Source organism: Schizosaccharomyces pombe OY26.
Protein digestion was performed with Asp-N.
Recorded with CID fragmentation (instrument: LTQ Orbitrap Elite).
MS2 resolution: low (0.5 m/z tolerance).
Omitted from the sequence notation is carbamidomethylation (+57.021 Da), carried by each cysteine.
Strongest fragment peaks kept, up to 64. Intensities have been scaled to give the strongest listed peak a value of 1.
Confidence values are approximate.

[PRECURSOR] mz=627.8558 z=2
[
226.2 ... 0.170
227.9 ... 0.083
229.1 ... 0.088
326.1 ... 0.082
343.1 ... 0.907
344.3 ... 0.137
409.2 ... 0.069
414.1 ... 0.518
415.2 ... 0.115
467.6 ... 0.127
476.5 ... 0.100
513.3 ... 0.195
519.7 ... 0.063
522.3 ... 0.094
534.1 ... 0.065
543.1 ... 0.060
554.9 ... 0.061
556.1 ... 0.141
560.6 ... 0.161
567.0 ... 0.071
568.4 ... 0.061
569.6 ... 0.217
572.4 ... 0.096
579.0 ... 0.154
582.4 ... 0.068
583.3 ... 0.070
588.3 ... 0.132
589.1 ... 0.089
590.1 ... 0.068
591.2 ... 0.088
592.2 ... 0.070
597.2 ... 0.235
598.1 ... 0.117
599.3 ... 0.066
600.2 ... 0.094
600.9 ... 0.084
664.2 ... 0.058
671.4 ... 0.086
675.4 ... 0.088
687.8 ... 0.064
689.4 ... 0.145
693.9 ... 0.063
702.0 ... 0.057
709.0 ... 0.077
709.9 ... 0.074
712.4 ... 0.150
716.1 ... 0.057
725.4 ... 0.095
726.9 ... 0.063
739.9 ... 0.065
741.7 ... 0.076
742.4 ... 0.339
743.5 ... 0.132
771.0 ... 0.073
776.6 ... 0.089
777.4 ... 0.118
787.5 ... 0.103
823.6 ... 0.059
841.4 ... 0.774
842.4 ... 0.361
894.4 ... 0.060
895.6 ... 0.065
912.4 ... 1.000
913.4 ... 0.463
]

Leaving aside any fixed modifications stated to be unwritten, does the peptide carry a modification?
The answer is no.

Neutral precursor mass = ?
A neutral mass of 1253.697 Da follows from (m/z − 1.00728) × 2.

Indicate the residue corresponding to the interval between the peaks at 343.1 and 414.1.
It works out to 71.0, which fits alanine (A) (residue mass 71.0).

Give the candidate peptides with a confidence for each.
1) VAKQESVVAPQV: 0.99

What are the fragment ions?
b9 at 912.4 | y3 at 343.1 | b8 at 841.4 | y4 at 414.1 | b9 13C at 913.4 | b8 13C at 842.4 | b7 at 742.4 | y5 at 513.3 | b5 at 556.1 | b7 13C at 743.5 | y4 13C at 415.2 | y3-NH3 at 326.1 | b4-H2O at 409.2 | b9-H2O at 894.4